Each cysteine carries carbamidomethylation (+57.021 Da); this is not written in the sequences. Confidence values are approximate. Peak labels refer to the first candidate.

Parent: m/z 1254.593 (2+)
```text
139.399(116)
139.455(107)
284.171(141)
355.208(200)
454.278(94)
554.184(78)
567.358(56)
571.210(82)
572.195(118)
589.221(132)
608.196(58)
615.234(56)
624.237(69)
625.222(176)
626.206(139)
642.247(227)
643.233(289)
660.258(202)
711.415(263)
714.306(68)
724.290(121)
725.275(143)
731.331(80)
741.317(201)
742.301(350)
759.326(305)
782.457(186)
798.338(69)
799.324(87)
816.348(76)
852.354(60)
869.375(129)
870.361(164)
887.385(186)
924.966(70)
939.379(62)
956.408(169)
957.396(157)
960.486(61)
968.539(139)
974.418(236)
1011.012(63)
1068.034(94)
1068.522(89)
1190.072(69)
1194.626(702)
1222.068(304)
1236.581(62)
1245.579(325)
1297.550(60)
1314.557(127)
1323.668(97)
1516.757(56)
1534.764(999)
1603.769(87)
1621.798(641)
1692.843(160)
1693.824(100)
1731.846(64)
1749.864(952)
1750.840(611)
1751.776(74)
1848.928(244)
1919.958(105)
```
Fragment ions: 284.171 -> y2 +HK, 355.208 -> y3 +A, 454.278 -> y4 +V, 567.358 -> y5 +L, 711.415 -> y7 +GS, 782.457 -> y8 +A, 968.539 -> y9 +W, 1194.626 -> y11 +PE, 1323.668 -> y12 +E, 1534.764 -> y14 +PN, 1621.798 -> y15 +S, 1692.843 -> y16 +A, 1749.864 -> y17 +G, 1848.928 -> y18 +V, 924.966 -> y18++, 1919.958 -> y19 +A, 960.486 -> y19++, 1011.012 -> y20++ +T, 1068.034 -> y21++ +N, 589.221 -> b6, 660.258 -> b7 +A, 759.326 -> b8 +V, 816.348 -> b9 +G, 887.385 -> b10 +A, 974.418 -> b11 +S, 1314.557 -> b14 +PNE, 1516.757 -> y14-H2O, 1731.846 -> y17-H2O, 571.210 -> b6-H2O, 572.195 -> b6-NH3, 642.247 -> b7-H2O, 643.233 -> b7-NH3, 741.317 -> b8-H2O, 742.301 -> b8-NH3, 798.338 -> b9-H2O, 799.324 -> b9-NH3, 869.375 -> b10-H2O, 870.361 -> b10-NH3, 956.408 -> b11-H2O, 957.396 -> b11-NH3, 731.331 -> a8, 1245.579 -> precursor-H2O++
Sequences that fit: {"SGNDNTAVGASPNEPEWAGSLVAHK": "99%"}
Elemental formula: C106H162N32O39
Calculated mass: 2507.1677 Da
Share of listed intensity explained: 77%
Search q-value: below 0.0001
Precursor neutral mass: 2507.171 Da

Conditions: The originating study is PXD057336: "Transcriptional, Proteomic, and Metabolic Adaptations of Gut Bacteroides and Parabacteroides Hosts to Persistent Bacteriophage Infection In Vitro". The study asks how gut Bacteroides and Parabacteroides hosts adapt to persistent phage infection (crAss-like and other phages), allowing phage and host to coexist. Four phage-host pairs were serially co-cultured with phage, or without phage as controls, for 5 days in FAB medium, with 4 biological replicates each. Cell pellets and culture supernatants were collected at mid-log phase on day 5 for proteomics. Digestion: trypsin. Instrument and fragmentation method: Orbitrap Exploris 480, HCD.